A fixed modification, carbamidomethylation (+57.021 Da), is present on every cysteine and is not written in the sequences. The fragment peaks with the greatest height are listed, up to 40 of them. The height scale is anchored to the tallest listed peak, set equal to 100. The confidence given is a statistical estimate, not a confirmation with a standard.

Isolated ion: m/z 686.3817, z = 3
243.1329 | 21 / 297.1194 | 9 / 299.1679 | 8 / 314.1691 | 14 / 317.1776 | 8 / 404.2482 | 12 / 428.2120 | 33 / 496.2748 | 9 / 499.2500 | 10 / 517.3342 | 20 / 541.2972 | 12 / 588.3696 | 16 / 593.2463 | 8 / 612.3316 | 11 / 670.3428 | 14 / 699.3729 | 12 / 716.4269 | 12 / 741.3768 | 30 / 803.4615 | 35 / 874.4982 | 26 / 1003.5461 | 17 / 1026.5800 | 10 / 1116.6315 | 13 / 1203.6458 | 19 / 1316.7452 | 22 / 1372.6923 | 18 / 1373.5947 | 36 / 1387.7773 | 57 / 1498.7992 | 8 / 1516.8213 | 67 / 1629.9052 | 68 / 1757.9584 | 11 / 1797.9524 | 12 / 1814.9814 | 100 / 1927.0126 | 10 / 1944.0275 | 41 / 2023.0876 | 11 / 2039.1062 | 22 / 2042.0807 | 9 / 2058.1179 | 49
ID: LEGQLEALSLEASQALKEK
How sure: 99%
Theoretical neutral mass: 2056.1052 Da
Bond coverage: 16 of 18
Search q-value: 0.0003
Protein match: Golgin subfamily A member 3 (GOLGA3, Q08378)
Position in protein: 417-435
Protein's organism: Homo sapiens
Interpreted peaks: 404.2482 = y3; 517.3342 = y4; 588.3696 = y5; 716.4269 = y6; 803.4615 = y7; 874.4982 = y8; 1003.5461 = y9; 1116.6315 = y10; 1203.6458 = y11; 1316.7452 = y12; 1387.7773 = y13; 1516.8213 = y14; 1629.9052 = y15; 1757.9584 = y16; 1814.9814 = y17; 1944.0275 = y18; 243.1329 = b2; 428.2120 = b4; 541.2972 = b5; 670.3428 = b6; 741.3768 = b7; 1498.7992 = y14-H2O; 1797.9524 = y17-NH3; 1927.0126 = y18-NH3; 314.1691 = internal LEA

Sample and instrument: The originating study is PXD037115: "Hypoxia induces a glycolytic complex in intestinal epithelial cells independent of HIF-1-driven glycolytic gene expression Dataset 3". The sample was prepared from Homo sapiens. The study asks how hypoxia promotes glycolysis beyond HIF-1-driven transcription of glycolytic enzymes. Rate-limiting glycolytic enzymes were immunoprecipitated from Caco-2 intestinal epithelial cells kept in normoxia or hypoxia (1% O2), and their interactomes were analysed by mass spectrometry. The protease here was trypsin. Tandem mass spectra were obtained on Q Exactive. These are deconvoluted peaks, so an ion of higher charge, the precursor included, can appear at its 1+ m/z.